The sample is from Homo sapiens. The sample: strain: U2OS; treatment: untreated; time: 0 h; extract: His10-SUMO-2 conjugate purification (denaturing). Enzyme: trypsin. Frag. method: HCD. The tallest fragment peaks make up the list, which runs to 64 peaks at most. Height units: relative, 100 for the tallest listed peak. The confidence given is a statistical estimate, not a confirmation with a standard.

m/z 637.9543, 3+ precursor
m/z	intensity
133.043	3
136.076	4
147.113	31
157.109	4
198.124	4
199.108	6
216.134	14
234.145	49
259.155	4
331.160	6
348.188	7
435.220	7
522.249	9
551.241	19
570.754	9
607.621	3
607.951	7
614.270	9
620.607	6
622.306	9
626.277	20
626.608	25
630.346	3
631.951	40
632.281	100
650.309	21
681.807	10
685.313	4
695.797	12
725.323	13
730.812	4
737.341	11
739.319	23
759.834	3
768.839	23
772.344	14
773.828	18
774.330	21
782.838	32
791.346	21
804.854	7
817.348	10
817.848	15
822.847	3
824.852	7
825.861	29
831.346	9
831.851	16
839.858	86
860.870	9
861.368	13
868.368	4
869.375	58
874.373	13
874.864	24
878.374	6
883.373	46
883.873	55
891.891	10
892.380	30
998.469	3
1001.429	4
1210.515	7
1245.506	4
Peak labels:
147.113: y1
234.145: y2
348.188: y3
435.220: y4
522.249: y5
685.313: y6
772.344: y7
878.374: y15(2+)
551.241: b4
650.309: b5
737.341: b6
570.754: b9(2+)
614.270: b10(2+)
695.797: b11(2+)
739.319: b12(2+)
782.838: b13(2+)
839.858: b14(2+)
883.373: b15(2+)
216.134: y2-H2O
331.160: y3-NH3
1245.506: y11-NH3
869.375: y15-H2O(2+)
1210.515: b10-NH3
730.812: b12-NH3(2+)
773.828: b13-H2O(2+)
774.330: b13-NH3(2+)
831.346: b14-NH3(2+)
874.373: b15-H2O(2+)
874.864: b15-NH3(2+)
631.951: precursor-H2O(3+)
632.281: precursor-NH3(3+)
133.043: imm. C(cam)
136.076: imm. Y
831.851: b14-NH3(2+) 13C
883.873: b15(2+) 13C
Best candidate: RFC(cam)SVSC(cam)SRSYSSNSK
Est. probability: 0.99
Modified residues: carbamidomethylation on C3 and carbamidomethylation on C7; Bond coverage: 11 of 15; Neutral mass: 1910.841 Da; Residues whose order the peaks leave open: F2-S4, C7-R9